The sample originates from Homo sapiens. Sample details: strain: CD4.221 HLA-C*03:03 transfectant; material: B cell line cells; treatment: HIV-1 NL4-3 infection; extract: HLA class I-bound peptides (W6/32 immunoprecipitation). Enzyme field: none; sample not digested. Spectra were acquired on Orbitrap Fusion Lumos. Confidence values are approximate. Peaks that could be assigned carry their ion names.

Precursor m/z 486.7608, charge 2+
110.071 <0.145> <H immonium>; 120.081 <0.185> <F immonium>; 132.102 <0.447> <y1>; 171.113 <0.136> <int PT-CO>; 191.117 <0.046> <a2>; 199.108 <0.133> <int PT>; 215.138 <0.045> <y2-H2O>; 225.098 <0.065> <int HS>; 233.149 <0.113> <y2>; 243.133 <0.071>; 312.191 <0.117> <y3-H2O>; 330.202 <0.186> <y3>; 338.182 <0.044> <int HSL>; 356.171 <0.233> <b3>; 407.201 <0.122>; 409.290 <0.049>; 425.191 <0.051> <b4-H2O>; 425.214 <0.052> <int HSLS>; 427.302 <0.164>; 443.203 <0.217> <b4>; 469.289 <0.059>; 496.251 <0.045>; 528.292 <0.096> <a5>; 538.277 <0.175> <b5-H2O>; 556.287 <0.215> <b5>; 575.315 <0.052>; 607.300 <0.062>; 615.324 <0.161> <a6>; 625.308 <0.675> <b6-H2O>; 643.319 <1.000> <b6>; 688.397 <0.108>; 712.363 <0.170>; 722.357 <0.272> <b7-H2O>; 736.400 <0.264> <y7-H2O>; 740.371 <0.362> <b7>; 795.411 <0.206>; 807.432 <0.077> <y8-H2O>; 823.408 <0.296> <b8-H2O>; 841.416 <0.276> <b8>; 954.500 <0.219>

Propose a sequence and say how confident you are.
#1 FAHSLSPTL	almost certain

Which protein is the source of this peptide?
Baculoviral IAP repeat-containing protein 2 (BIRC2, Q13490), residues 135 to 143.

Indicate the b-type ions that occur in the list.
b3, b4, b5, b6, b7 and b8.